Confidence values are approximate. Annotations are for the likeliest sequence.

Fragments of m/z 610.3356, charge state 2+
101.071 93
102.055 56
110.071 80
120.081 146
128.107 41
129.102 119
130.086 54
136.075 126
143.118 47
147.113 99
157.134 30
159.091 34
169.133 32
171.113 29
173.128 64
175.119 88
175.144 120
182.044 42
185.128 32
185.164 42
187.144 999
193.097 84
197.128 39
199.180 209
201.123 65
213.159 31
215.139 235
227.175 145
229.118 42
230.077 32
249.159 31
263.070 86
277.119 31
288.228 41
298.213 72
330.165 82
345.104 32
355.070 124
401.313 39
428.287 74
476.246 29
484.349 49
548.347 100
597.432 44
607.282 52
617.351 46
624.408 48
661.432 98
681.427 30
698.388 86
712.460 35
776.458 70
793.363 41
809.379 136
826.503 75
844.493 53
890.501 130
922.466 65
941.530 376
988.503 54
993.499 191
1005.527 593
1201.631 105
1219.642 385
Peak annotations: y1 at 147.113, y5 at 476.246, y8 at 809.379, y9 at 922.466, y10 at 993.499, b2 at 227.175, b3 at 298.213, y1-H2O at 129.102, y1-NH3 at 130.086, a2 at 199.180, imm. E at 102.055, imm. F at 120.081
Possible peptides:
1. LIALGFEGSANK (0.45)
2. LLALGFEGSANK (0.45)
Leucine and isoleucine cannot be told apart here.
Precursor neutral mass: 1218.657 Da

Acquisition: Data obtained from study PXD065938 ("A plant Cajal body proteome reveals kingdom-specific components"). Sampled organism(s): Nicotiana benthamiana. Proteins were proteolysed with trypsin. Fragment m/z values are singly charged equivalents where a charge could be assigned, and as recorded otherwise.